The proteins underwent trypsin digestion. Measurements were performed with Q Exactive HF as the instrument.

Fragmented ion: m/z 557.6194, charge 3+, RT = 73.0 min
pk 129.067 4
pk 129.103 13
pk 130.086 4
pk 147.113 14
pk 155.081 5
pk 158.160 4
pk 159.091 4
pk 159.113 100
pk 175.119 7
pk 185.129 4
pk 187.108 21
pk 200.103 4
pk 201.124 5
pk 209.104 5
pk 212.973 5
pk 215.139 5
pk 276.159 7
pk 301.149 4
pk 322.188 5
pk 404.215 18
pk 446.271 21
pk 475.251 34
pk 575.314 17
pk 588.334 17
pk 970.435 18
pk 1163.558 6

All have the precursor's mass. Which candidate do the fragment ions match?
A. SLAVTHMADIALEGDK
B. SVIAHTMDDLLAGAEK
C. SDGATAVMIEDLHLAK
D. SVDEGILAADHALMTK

B, sequence SVIAHTMDDLLAGAEK. b and y ions that find a matching peak: 2 for A, 8 for B, 1 for C and 2 for D.

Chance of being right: 99%
Peak labels: y1 at 147.113, y2 at 276.159, y4 at 404.215, y5 at 475.251, y6 at 588.334, y11 at 1163.558, b2 at 187.108, b9 at 970.435, y1-H2O at 129.103, y1-NH3 at 130.086, a2 at 159.113, int AG at 129.067, int IA at 185.129, int AGA at 200.103, int AH at 209.104, int IAH at 322.188